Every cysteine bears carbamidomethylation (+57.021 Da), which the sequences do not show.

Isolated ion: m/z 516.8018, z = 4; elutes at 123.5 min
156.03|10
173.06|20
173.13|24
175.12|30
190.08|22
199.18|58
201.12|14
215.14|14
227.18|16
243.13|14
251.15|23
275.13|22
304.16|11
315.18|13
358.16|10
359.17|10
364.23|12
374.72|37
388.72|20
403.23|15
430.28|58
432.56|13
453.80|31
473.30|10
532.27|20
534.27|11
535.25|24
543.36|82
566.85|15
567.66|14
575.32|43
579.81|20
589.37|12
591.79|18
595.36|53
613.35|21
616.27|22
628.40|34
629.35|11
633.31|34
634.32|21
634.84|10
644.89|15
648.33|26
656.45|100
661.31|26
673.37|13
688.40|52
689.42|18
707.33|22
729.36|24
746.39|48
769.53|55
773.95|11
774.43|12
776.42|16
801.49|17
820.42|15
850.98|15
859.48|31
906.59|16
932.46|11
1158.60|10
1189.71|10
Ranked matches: {"ILHHQFVGPEHLLIGVVR": "near certain"}
Mods: none
Formula: C97H154N28O22
Theoretical neutral mass: 2063.1792 Da
Matched intensity: 51%
Bonds covered: 13 of 17
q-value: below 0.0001
Species: Aquifex aeolicus
Precursor neutral mass: 2063.178 Da
Order not shown by the fragments: P9-E10, G15-V17
What each peak is:
656.45: y6
543.36: y5
430.28: y4
199.18: a2
769.53: y7
595.36: y11++
453.80: y8++
175.12: y1
648.33: b11++
251.15: b4++
275.13: internal HH
613.35: y16+++
388.72: b6++
579.81: b10++
776.42: b6
227.18: b2
906.59: y8
644.89: y12++
850.98: y15++
566.85: y10++
567.66: y15+++
432.56: b11+++
315.18: b5++
364.23: b3
773.95: y14-NH3++
629.35: b5
1189.71: y11
1158.60: b10
Probably mixed in: KPYSVILLDEIEK, charge 3, m/z 516.30; its peaks: b5 575.32, y5 633.31, b6 688.40, y6 746.39, b7 801.49, y7 859.48

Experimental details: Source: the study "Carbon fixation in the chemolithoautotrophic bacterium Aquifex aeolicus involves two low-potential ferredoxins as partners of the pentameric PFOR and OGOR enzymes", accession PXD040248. This one is from Aquifex aeolicus. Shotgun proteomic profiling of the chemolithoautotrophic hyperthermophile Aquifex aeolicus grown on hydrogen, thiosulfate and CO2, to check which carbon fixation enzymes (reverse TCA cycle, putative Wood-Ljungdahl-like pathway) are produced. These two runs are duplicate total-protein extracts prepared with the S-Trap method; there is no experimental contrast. The sample: strain: VF5; material: cells; medium: SME mineral medium with thiosulfate under H2/CO2; time: late exponential phase; extract: total protein extract (5% SDS), S-Trap digestion. Proteins were proteolysed with trypsin. Instrument: Q Exactive (fragmentation by HCD).